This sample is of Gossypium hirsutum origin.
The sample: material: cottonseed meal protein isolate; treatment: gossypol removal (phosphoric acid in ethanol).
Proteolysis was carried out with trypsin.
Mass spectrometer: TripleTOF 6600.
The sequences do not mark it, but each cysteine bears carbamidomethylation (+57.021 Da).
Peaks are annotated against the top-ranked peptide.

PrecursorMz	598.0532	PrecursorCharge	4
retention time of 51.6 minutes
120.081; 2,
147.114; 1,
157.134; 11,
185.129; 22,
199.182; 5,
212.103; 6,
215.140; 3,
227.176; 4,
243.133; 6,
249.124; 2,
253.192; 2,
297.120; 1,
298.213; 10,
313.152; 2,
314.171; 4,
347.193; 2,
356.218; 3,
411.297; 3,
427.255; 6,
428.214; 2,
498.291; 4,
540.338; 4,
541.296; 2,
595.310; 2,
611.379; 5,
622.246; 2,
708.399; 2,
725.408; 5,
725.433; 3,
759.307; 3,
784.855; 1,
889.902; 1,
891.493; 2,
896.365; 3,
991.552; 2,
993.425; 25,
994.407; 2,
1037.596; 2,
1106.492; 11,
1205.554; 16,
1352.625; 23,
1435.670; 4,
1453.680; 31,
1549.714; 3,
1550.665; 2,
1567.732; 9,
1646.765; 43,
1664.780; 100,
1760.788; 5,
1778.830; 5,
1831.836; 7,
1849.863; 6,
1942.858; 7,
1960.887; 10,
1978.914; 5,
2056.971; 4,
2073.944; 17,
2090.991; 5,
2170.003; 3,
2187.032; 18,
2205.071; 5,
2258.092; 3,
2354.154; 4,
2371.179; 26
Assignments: 147.114 y1 +K | 347.193 y3 +AE | 622.246 y5 +CD | 759.307 y6 +H | 896.365 y7 +H | 993.425 y8 +P | 1106.492 y9 +L | 1205.554 y10 +V | 1352.625 y11 +F | 1453.680 y12 +T | 1567.732 y13 +N | 1664.780 y14 +P | 1778.830 y15 +N | 889.902 y15²⁺ | 1849.863 y16 +A | 1978.914 y17 +E | 2205.071 y19 +IL | 185.129 b2 +IA | 298.213 b3 +I | 411.297 b4 +L | 540.338 b5 +E | 611.379 b6 +A | 725.408 b7 +N | 1435.670 y12-H2O | 1549.714 y13-H2O | 1646.765 y14-H2O | 1760.788 y15-H2O | 1831.836 y16-H2O | 1960.887 y17-H2O | 2073.944 y18-H2O | 2187.032 y19-H2O | 2258.092 y20-H2O | 708.399 b7-NH3 | 157.134 a2 | 199.182 IL-CO internal | 212.103 NP internal | 215.140 LE-CO internal | 227.176 IL internal | 243.133 LE internal | 249.124 TF internal | 313.152 PNT internal | 314.171 LEA internal | 356.218 ILE internal | 427.255 AILE internal | 428.214 LEAN internal | 120.081 imm(F)
Candidates:
#1 IAILEANPNTFVLPHHCDAEK 0.99
Mods: only the fixed ones; Theoretical neutral mass: 2388.1896 Da; Mass error: -2.5 ppm; Intensity explained: 87%; Cleavages seen: 17 of 20; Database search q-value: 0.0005; Precursor neutral mass: 2388.184 Da; Residues whose order the peaks leave open: I1-A2, C17-D18, A19-E20